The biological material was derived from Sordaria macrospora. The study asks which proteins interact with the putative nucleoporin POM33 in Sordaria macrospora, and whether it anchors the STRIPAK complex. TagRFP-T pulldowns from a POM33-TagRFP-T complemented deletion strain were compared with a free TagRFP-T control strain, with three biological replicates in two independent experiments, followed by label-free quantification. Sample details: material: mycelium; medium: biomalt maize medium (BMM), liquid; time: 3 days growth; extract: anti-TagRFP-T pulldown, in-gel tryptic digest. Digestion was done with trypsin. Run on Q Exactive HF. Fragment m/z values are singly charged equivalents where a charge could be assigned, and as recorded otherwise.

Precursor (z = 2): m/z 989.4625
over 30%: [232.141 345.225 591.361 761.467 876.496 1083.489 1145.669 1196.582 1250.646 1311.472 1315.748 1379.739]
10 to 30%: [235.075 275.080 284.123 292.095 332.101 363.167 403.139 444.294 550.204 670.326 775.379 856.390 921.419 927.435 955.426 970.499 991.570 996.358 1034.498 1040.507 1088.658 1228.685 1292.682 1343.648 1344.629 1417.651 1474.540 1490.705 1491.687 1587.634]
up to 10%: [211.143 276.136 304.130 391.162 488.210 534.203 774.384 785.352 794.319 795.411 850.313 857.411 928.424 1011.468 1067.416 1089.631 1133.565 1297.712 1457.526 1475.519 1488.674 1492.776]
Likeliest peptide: DSVWFFLQC[Carbamidomethyl]IQDYTR [0.90]
Molecular formula: C91H128N22O26S | Precursor error: +0.7 ppm | Intensity explained: 13% | Bond coverage: 6 of 14 | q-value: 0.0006 | From protein: Glycogen debranching enzyme (SMACR_01428, A0A8S8ZXT7) | Location: 1163-1177 | Observed mass: 1976.910 Da | Order taken from the database: D1-W4, I10-R15
Identified fragments: 795.411 y6 | 955.426 y7 | 1083.489 y8 | 1196.582 y9 | 1343.648 y10 | 1490.705 y11 | 488.210 b4 | 284.123 b3-H2O